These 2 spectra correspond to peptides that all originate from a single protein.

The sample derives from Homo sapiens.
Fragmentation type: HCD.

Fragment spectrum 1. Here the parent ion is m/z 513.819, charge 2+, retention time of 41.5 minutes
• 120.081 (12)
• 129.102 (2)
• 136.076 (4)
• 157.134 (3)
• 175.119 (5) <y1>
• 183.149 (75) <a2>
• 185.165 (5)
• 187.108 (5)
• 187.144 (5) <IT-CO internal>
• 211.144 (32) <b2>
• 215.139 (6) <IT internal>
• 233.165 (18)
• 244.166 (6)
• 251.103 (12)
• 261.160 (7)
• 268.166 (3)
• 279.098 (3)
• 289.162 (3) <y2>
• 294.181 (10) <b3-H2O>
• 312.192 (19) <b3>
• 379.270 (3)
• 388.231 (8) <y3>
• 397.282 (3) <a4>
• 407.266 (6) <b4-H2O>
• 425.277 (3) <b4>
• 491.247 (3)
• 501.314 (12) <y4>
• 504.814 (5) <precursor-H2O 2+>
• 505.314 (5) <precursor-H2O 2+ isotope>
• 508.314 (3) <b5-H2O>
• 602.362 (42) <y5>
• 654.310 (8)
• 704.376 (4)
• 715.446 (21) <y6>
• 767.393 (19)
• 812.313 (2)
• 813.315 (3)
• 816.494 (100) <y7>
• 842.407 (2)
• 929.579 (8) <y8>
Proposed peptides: {"PITITIVNR": "near certain"}

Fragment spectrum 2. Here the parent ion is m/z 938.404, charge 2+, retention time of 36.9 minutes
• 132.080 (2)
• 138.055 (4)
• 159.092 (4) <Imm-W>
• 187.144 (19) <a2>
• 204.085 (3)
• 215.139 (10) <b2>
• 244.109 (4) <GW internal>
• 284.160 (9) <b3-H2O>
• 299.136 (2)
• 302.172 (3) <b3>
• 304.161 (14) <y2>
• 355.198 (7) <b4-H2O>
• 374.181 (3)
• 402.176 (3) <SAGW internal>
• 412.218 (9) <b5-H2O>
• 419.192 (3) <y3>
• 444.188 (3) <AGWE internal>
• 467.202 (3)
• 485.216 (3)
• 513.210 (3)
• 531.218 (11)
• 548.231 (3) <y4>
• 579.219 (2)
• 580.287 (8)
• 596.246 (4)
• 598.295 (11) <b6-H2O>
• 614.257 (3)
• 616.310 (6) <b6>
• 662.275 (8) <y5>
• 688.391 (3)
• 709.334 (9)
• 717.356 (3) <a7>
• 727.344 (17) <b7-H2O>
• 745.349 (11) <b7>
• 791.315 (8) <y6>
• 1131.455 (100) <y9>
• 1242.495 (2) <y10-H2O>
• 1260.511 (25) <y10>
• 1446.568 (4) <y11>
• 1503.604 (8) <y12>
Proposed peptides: {"TISAGWEPNEENEDER": "near certain"}

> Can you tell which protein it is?
CD44 antigen (CD44, P16070).

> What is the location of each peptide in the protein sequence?
PITITIVNR (142-150), TISAGWEPNEENEDER (271-286).

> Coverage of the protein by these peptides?
Together they cover 25 out of 742 residues (3%).